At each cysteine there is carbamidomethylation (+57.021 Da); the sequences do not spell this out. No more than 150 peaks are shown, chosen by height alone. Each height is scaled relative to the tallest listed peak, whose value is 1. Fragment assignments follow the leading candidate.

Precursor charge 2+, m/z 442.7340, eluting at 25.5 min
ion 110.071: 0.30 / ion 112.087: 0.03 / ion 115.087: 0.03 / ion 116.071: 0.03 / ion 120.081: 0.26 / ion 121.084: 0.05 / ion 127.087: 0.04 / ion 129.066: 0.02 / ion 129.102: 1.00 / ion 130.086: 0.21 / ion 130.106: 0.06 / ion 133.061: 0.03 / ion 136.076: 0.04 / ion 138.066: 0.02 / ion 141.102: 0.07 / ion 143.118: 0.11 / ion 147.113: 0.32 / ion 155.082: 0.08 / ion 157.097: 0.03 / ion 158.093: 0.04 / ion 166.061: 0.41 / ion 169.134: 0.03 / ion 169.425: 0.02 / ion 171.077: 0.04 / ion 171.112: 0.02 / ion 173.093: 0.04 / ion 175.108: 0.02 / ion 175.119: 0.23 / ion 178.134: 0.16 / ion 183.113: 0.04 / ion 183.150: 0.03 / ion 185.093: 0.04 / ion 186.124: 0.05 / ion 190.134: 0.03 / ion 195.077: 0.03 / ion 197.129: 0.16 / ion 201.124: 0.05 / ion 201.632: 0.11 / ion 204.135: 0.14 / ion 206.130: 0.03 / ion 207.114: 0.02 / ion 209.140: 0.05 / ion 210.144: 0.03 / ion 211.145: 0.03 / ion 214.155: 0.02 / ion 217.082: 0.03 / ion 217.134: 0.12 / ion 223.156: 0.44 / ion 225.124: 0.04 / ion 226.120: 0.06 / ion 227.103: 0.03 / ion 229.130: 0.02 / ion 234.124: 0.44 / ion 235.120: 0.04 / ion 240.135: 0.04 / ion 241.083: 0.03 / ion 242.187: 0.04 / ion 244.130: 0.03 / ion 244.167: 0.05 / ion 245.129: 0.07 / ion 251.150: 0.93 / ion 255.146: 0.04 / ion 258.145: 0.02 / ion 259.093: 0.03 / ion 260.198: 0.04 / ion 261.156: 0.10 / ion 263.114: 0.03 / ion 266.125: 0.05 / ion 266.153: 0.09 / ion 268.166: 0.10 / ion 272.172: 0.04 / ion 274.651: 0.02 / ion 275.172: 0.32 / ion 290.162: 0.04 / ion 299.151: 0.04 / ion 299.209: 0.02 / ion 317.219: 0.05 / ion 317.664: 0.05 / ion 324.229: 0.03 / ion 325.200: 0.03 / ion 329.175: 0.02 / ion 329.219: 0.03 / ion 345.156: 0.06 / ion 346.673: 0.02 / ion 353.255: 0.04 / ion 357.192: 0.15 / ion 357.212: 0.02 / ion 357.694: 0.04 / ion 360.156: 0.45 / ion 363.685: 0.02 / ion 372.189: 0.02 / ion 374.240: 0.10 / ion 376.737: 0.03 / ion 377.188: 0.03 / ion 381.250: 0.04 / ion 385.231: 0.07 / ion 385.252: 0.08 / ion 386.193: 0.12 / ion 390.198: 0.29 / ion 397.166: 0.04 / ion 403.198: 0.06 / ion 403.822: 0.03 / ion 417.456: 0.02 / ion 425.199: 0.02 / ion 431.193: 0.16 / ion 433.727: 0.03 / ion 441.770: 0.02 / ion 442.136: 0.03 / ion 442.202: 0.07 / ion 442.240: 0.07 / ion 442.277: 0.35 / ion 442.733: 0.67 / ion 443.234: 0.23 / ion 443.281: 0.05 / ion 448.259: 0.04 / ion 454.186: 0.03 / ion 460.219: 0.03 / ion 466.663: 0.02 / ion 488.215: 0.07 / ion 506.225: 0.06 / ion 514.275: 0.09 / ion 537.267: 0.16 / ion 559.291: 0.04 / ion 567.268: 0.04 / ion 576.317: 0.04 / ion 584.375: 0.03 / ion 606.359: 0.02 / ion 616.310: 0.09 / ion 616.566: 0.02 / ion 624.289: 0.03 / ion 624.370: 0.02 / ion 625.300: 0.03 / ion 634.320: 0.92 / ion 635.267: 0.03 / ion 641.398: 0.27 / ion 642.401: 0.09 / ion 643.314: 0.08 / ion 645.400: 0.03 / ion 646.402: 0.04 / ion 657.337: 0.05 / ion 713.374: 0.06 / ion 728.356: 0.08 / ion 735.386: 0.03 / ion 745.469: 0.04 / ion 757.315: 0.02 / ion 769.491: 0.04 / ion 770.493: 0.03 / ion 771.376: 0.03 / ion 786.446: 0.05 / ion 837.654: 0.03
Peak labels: 110.071 [Imm-H], 120.081 [Imm-F], 121.084 [Imm-F+i], 129.102 [y1-H2O], 130.086 [y1-NH3], 130.106 [y1-H2O+i], 147.113 [y1], 186.124 [y2-H2O], 204.135 [y2], 223.156 [a2], 251.150 [b2], 258.145 [y3-NH3], 275.172 [y3], 317.664 [y6²⁺], 360.156 [PFD internal], 372.189 [y4-H2O], 377.188 [y7-H2O²⁺], 386.193 [y7²⁺], 390.198 [y4], 431.193 [PFDA internal], 433.727 [p-H2O²⁺], 442.733 [p²⁺], 443.234 [p²⁺+i], 488.215 [PFDAG internal], 537.267 [y5], 616.310 [y6-H2O], 634.320 [y6], 771.376 [y7]
Suggested sequence: LHPFDAGK
Probability: 0.99
Modified residues: none
Formula: C41H61N11O11
Calculated mass: 883.4552 Da
Share of listed intensity explained: 52%
Bonds covered: 7 of 7
Source protein: Histone deacetylase 11 (HDAC11, Q96DB2)
Position in protein: 34-41
Measured neutral mass: 883.453 Da

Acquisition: organism=Homo sapiens. Sample details: clinical group: histologically normal; time: adult; material: spinal cord; extract: basic reversed-phase peptide fractionation; method: basic reversed-phase fractionation, LTQ Orbitrap Elite; fraction: 10. The peptides come from proteins digested with trypsin. Acquired with HCD fragmentation.